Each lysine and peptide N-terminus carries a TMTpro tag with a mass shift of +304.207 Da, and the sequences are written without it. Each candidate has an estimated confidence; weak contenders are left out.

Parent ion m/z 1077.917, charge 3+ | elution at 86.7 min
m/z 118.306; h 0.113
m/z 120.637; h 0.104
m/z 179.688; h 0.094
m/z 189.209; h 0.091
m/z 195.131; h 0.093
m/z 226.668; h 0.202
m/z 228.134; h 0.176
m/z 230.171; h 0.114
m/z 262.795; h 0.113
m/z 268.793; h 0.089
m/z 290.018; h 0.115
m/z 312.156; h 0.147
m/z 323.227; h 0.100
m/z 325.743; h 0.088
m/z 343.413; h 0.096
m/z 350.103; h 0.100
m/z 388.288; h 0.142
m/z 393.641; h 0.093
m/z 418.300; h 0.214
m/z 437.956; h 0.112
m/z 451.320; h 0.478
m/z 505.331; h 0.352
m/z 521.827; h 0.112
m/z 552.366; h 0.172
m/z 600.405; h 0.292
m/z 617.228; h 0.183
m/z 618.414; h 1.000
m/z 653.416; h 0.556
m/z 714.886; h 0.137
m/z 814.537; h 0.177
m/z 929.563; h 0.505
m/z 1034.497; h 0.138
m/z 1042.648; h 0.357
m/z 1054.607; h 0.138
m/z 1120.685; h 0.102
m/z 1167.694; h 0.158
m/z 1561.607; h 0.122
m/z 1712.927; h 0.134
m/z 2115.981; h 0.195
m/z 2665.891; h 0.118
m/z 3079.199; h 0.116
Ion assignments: 451.320 = y1 | 552.366 = y2 | 653.416 = y3 | 1054.607 = y7 | 1167.694 = y8 | 418.300 = b1 | 505.331 = b2 | 618.414 = b3 | 814.537 = b5 | 929.563 = b6 | 1042.648 = b7 | 600.405 = b3-H2O | 228.134 = int(LN) | 312.156 = int(PVD)
Top candidate: ISIPVDISDSDMM(+15.99)LNIINSSITTK (uncertain); else ISIPVDISDSDM(+15.99)MLNIINSSITTK (uncertain)
Source protein: T-complex protein 1 subunit gamma (CCT3, P49368); Position in protein: 140-163; Species: Homo sapiens; Precursor neutral mass: 3230.729 Da

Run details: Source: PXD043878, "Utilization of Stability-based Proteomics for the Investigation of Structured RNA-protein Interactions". Taxon: Homo sapiens. The sample: strain: LNCaP; material: nuclear lysate. Digestion: trypsin. Mass spectrometer: Orbitrap Exploris 480. Fragmentation method: HCD.